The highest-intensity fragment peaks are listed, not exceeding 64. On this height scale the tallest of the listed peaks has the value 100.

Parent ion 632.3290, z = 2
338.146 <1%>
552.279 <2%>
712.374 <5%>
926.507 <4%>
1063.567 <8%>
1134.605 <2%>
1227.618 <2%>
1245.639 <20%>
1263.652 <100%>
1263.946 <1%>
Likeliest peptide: EAHK(hib)SEIAHR, probability 40% or none of these, probability 60%
Measured neutral mass: 1262.643 Da
Peak identities:
b3: 338.146
b4: 552.279
y6: 712.374
y7: 926.507
y8: 1063.567
y9: 1134.605
p: 1263.652

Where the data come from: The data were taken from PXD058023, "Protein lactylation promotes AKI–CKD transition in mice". Organism(s): Mus musculus. Conditions of this sample: material: kidney. Proteins were proteolysed with trypsin. Mass spectrometer used: timsTOF Pro. The peak lists were processed by MaxQuant, which moves fragments of known charge to their 1+ m/z.